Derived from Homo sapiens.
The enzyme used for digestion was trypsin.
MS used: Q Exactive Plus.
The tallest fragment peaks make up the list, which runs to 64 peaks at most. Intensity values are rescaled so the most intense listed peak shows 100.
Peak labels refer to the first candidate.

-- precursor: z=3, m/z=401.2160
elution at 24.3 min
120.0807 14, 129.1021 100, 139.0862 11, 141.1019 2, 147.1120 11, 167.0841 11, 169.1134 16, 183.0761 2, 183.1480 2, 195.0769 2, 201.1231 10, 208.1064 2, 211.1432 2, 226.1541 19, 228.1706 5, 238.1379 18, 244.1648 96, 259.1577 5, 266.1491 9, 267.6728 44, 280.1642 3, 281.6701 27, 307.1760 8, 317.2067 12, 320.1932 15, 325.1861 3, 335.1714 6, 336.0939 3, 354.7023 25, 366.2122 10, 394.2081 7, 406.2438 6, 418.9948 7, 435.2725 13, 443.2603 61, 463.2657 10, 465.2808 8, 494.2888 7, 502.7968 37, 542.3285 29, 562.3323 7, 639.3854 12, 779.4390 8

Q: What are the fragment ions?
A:
y(1)-H2O	129.10
y(2)	244.16
y(4)	443.26
y(10)-H3PO4++	502.80
y(5)	542.33
b(6)-H3PO4++	281.67
y(7)-H3PO4++	354.70
y(2)-H2O	226.15
y(6)++	320.19
y(6)	639.39
y(1)	147.11
y(8)-H3PO4	779.44
b(5)-H3PO4	465.28
b(6)-H3PO4	562.33
b(2)	228.17
internal-PAS[Phospho]	336.09
b(2)-NH3	211.14

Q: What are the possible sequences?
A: VKPAS[Phospho]PVAQPK
Estimated probability: 99%
Close rivals: none found

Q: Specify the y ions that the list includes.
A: y1, y2, y4, y5 and y6.

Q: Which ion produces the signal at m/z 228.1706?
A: m/z 228.1706 corresponds to b(2), i.e. the first 2 residues (VK), charge 1+.

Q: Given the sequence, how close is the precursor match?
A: The mass error is -0.5 ppm, as the calculated m/z is 401.2162.